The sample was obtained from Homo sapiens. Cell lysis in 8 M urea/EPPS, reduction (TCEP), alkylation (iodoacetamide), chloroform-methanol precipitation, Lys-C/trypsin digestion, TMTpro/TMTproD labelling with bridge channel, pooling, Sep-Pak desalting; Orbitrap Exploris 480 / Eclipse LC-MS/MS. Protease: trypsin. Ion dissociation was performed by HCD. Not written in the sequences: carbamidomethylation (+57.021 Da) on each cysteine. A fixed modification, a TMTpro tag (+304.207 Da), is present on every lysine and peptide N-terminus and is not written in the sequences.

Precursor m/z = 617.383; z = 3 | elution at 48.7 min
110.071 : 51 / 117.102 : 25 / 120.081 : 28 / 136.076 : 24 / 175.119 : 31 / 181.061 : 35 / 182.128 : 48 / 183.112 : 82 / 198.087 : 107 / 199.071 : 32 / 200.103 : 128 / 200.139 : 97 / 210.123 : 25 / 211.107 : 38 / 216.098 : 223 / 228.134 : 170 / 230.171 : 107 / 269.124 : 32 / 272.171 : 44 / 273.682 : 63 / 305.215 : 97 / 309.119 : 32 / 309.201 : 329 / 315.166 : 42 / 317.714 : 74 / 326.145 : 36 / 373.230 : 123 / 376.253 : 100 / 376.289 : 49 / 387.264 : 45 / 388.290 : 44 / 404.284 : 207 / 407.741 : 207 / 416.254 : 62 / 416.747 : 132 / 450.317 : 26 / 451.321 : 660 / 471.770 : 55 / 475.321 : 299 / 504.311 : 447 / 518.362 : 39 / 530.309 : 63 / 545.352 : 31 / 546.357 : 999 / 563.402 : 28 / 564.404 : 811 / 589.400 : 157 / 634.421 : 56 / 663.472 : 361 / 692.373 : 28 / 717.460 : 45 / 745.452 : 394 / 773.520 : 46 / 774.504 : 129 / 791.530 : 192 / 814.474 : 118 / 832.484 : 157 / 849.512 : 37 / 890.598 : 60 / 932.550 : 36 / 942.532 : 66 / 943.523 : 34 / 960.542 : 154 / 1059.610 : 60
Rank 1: VAAAQSQVQVLK (prob. 99%)
Bond coverage: 10 of 11 | Protein's organism: Homo sapiens | Measured neutral mass: 1849.127 Da | Stretches of unproven order: A4-Q5
Peak labels:
110.071 : 51 <?> / 117.102 : 25 <?> / 120.081 : 28 <?> / 136.076 : 24 <?> / 175.119 : 31 <?> / 181.061 : 35 <?> / 182.128 : 48 <?> / 183.112 : 82 <?> / 198.087 : 107 <internal QS-H2O> / 199.071 : 32 <?> / 200.103 : 128 <internal AQ> / 200.139 : 97 <internal QV-CO> / 210.123 : 25 <?> / 211.107 : 38 <?> / 216.098 : 223 <internal QS> / 228.134 : 170 <internal QV> / 230.171 : 107 <?> / 269.124 : 32 <?> / 272.171 : 44 <?> / 273.682 : 63 <?> / 305.215 : 97 <whole tag> / 309.119 : 32 <?> / 309.201 : 329 <?> / 315.166 : 42 <internal SQV> / 317.714 : 74 <?> / 326.145 : 36 <?> / 373.230 : 123 <?> / 376.253 : 100 <?> / 376.289 : 49 <a(1)> / 387.264 : 45 <?> / 388.290 : 44 <?> / 404.284 : 207 <b(1)> / 407.741 : 207 <?> / 416.254 : 62 <?> / 416.747 : 132 <?> / 450.317 : 26 <?> / 451.321 : 660 <y(1)> / 471.770 : 55 <?> / 475.321 : 299 <b(2)> / 504.311 : 447 <?> / 518.362 : 39 <a(3)> / 530.309 : 63 <?> / 545.352 : 31 <?> / 546.357 : 999 <b(3)> / 563.402 : 28 <?> / 564.404 : 811 <y(2)> / 589.400 : 157 <?> / 634.421 : 56 <?> / 663.472 : 361 <y(3)> / 692.373 : 28 <?> / 717.460 : 45 <a(5)> / 745.452 : 394 <b(5)> / 773.520 : 46 <y(4)-H2O> / 774.504 : 129 <y(4)-NH3> / 791.530 : 192 <y(4)> / 814.474 : 118 <b(6)-H2O> / 832.484 : 157 <b(6)> / 849.512 : 37 <?> / 890.598 : 60 <y(5)> / 932.550 : 36 <a(7)> / 942.532 : 66 <b(7)-H2O> / 943.523 : 34 <b(7)-NH3> / 960.542 : 154 <b(7)> / 1059.610 : 60 <b(8)>